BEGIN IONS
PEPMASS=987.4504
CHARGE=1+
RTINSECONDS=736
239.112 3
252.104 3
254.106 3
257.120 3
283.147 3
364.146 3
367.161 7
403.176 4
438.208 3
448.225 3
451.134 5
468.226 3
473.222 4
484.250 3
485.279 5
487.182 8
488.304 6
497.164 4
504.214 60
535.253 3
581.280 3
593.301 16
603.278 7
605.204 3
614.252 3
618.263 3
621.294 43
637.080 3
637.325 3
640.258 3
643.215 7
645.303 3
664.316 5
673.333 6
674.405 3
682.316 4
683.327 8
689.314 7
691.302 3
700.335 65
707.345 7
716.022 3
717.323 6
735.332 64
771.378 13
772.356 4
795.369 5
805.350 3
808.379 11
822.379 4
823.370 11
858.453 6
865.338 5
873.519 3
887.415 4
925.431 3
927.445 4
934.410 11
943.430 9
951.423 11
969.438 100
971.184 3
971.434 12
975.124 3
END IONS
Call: ESAPVHNSF, probability 0.99
Chemical formula: C43H62N12O15; Theoretical neutral mass: 986.4458 Da; Mass error: -2.7 ppm; Matched intensity: 68%; Cleavages seen: 7 of 8; Neutral mass: 986.443 Da; Residues the ladder does not order: E1-S2
Peak identities: 252.104 = int. HN; 367.161 = y3; 438.208 = int. VHNS; 448.225 = int. PVHN; 484.250 = b5; 487.182 = y4-NH3; 504.214 = y4; 535.253 = int. PVHNS; 593.301 = a6; 603.278 = y5; 621.294 = b6; 682.316 = y6-H2O; 683.327 = y6-NH3; 700.335 = y6; 707.345 = a7; 717.323 = b7-H2O; 735.332 = b7; 771.378 = y7; 805.350 = b8-NH3; 822.379 = b8; 969.438 = p-H2O

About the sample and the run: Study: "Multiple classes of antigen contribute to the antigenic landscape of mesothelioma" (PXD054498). The sample analysed here came from Homo sapiens. Recorded for this sample: material: pleural effusion cells; clinical group: epithelioid malignant pleural mesothelioma; extract: HLA class I peptides (W6/32 immunoprecipitation). Protease treatment was omitted before the peptides were measured. Which instrument? Bruker Daltonics timsTOF series.